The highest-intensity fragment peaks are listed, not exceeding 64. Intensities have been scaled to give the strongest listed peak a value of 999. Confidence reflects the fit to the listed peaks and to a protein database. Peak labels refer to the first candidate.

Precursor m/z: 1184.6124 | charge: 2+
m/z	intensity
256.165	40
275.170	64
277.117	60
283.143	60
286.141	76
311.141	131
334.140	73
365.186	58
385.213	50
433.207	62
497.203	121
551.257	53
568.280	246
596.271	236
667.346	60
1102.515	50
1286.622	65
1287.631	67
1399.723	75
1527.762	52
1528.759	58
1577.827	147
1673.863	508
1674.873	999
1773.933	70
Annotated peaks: [(256.165, "int GVV"), (275.170, "y2"), (283.143, "a2"), (286.141, "int EGV"), (311.141, "b2"), (334.140, "int FEG"), (433.207, "int FEGV"), (497.203, "b4"), (568.280, "a5"), (596.271, "b5"), (1673.863, "y15"), (1674.873, "y15 13C")]
Best hit: YFEGVVPPAAEYTEKDLAIQK (fairly confident)
Molecular formula: C110H166N24O34
Explained intensity: 75%
Measured neutral mass: 2367.210 Da
Residues the ladder does not order: Y1-F2, E3-G4, P7-I19, Q20-K21

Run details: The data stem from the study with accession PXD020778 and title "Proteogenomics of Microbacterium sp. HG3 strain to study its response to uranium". Source species: Microbacterium sp. Sample details: strain: HG3. Proteins were proteolysed with trypsin. Data acquired on Q Exactive HF.